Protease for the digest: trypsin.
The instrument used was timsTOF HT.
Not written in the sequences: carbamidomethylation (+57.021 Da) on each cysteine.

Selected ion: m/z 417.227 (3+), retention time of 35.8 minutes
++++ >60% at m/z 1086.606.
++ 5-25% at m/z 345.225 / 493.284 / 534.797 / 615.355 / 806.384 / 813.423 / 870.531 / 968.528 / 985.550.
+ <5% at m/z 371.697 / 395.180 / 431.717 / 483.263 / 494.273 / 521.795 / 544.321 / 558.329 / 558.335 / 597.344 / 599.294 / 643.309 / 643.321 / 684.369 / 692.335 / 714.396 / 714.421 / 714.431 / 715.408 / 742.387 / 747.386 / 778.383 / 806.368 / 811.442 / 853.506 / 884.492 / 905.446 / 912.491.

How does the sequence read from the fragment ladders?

With a charge of 3+, the precursor at m/z 417.227 amounts to 1248.659 Da as a neutral molecule.

For the y series, read from the C-terminus and start from water plus a proton (19.018):
y 345.225: +326.207 = a gap of unknown composition
y 558.335: +213.110 = a gap, perhaps G + R, or N + V
y 615.355: +57.020 = G
y 714.421: +99.066 = V
y 870.531: +156.110 = R
y 985.550: +115.019 = D
y 1086.606: +101.056 = T
From the final y ion to the full peptide (MH+): 163.06 = Y

b ladder (N-terminus first), start = proton (1.007):
b 692.335: +691.328 = a gap of unknown composition
b 806.384: +114.049 = N
b 905.446: +99.062 = V
MH+ minus water minus the last b ion: 326.21 = a gap of unknown composition

Putting the steps together: YTDRVGNV{326.207}. This is not a full sequence.

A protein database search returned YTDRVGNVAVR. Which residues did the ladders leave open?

Gap 326.207 -> AVR (326.207)
Whole peptide: calculated 1248.657 Da, measured 1248.659.

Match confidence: 0.99
Matched peaks: 1086.606 [y10] | 985.550 [y9] | 870.531 [y8] | 493.284 [y9(2+)] | 345.225 [y3] | 806.384 [b7] | 534.797 [y10-18(2+)] | 615.355 [y6] | 968.528 [y9-17] | 558.335 [y5] | 714.421 [y7] | 692.335 [b6] | 853.506 [y8-17] | 905.446 [b8] | 778.383 [a7] | 395.180 [b7-17(2+)]